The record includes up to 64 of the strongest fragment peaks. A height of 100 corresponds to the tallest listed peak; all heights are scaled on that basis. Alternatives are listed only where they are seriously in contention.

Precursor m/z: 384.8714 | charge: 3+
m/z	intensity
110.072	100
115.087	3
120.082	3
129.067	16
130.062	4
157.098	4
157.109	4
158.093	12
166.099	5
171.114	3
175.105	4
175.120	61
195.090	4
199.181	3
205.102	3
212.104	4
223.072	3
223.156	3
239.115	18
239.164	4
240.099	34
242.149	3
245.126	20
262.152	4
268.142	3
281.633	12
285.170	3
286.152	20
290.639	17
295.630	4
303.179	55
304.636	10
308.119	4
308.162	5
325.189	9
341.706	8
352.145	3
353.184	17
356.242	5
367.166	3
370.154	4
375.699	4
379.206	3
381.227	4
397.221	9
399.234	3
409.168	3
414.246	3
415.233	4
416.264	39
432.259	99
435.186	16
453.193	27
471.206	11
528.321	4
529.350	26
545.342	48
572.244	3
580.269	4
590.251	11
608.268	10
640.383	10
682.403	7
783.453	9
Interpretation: HTMTHLGISR
P(correct): 99%
PTMs: none
Molecular formula: C48H81N17O14S
Theoretical neutral mass: 1151.5870 Da
Error: +4.7 ppm
Matched intensity: 57%
Protein match: CREB-regulated transcription coactivator 2 (CRTC2, Q53ET0)
Residues: 312-321
Order taken from the database: H1-T2, G7-I8
Peak labels: imm. H (110.07); y1-H2O (157.11); y1-NH3 (158.09); internal LG (171.11); y1 (175.12); b2 (239.12); y2-NH3 (245.13); y2 (262.15); b5-H2O^2 (295.63); b5^2 (304.64); y6^2 (341.71); b3-H2O (352.15); b3 (370.15); y4-H2O (414.25); y4-NH3 (415.23); y4 (432.26); b4-H2O (453.19); b4 (471.21); y5-NH3 (528.32); y5 (545.34); a5 (580.27); b5-H2O (590.25); b5 (608.27); y6 (682.40); y7 (783.45)

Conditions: Species of origin: Homo sapiens. Fragmentation type: HCD.